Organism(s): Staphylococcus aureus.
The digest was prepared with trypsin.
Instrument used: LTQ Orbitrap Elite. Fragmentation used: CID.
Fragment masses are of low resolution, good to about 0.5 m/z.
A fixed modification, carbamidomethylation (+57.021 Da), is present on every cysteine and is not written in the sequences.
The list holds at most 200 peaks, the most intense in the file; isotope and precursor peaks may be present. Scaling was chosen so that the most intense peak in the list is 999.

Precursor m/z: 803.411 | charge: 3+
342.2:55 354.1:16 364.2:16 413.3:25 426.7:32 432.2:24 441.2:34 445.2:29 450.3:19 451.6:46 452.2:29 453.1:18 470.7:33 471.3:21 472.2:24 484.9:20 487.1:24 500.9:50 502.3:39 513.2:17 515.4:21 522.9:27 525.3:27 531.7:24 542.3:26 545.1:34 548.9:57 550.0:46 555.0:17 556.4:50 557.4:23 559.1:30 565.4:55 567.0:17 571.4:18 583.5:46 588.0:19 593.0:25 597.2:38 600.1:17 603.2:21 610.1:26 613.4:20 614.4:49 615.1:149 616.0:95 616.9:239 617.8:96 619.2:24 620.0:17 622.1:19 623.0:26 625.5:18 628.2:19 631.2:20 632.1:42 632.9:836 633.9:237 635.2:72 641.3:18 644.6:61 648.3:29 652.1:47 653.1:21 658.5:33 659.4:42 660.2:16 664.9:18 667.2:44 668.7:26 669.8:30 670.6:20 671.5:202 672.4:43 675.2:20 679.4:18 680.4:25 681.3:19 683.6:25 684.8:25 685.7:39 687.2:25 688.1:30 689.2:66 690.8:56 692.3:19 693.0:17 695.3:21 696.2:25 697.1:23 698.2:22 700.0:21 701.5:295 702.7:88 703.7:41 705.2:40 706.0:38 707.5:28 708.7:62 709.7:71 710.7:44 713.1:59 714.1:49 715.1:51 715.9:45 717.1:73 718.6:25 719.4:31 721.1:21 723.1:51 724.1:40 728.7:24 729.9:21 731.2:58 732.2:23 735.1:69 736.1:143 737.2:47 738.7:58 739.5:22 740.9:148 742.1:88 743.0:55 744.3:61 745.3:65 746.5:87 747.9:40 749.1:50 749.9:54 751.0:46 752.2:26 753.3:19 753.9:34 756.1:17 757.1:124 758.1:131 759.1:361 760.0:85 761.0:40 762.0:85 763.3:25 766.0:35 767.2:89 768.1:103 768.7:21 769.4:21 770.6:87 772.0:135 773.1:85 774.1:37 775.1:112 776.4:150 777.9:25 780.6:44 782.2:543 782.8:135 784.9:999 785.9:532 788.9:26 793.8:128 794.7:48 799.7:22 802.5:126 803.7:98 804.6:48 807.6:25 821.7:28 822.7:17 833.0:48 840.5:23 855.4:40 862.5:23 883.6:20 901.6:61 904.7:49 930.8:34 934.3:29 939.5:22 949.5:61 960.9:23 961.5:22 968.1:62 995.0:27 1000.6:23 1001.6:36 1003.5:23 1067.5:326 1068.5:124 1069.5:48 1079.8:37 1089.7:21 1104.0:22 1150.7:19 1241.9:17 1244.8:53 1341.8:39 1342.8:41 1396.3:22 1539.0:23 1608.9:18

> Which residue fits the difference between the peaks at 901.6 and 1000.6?
Delta = 99.0; match: valine (V) (residue mass 99.1).

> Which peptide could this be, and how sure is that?
SYM(+15.99)DRGELVPDEVTVGIVKER 99%

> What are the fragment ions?
mz,ion
432.2,y3
632.9,y17+++
671.5,y12++
701.5,y6
702.7,y6 M+1
855.4,b7
901.6,y8
1000.6,y9
1067.5,b9
1068.5,b9 M+1
1244.8,y11
1341.8,y12